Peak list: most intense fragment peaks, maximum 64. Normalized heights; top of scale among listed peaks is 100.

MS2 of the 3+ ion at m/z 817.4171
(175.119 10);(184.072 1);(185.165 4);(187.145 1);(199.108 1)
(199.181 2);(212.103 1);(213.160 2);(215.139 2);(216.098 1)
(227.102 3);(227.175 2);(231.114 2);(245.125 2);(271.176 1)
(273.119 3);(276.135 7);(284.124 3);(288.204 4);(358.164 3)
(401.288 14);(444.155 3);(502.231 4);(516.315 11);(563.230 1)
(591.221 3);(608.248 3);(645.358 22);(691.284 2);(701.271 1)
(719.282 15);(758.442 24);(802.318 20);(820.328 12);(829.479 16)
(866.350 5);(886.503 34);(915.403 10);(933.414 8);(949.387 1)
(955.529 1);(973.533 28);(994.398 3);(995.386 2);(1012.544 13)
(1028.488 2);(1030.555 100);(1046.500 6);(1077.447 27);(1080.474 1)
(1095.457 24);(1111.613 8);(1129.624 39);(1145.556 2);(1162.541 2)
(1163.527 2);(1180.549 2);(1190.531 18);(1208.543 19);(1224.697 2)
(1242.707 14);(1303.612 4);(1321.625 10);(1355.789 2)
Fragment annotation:
mz,ion
1030.555,y10
1129.624,y11
886.503,y8
973.533,y9
1077.447,b10-18
1095.457,b10
758.442,y6
645.358,y5
1208.543,b11
1190.531,b11-18
829.479,y7
719.282,b7
401.288,y3
1242.707,y12
1012.544,y10-18
516.315,y4
1321.625,b12
175.119,y1
1111.613,y11-18
276.135,b3
866.350,b8
288.204,y2
185.165,internal LV-28
502.231,b5
1303.612,b12-18
273.119,internal GSGA
444.155,internal PEGC[Carbamidomethyl]
227.102,internal PE
358.164,internal IED
284.124,internal PEG
591.221,internal PEGC[Carbamidomethyl]F
1224.697,y12-18
1180.549,a11
213.160,internal LV
215.139,internal TL
1355.789,y13
691.284,a7
199.181,internal LL-28
227.175,internal LL
216.098,internal SGA
271.176,y2-17
187.145,internal TL-28
955.529,y9-18
701.271,b7-18
199.108,internal PE-28
Possible identities:
- AGFPEGC[Carbamidomethyl]FQTLLVGSGAIEDILR - 99%
Precursor error: -0.7 ppm
Intensity explained: 86%
Bond coverage: 17 of 22
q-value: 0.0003
Taxon: Streptomyces rimosus
Measured neutral mass: 2449.229 Da
Residues whose order the peaks leave open: A1-F3, P4-E5, G6-C7, Q9-T10

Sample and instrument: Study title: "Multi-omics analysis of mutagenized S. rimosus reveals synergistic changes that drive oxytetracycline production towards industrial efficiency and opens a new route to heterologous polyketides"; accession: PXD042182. In terms of species, the sample is from Streptomyces rimosus subsp. rimosus. Recorded for this sample: material: cells. Digestion protease: trypsin. Spectrometer: Q Exactive HF. Charge deconvolution was applied to those fragments whose charge was readable.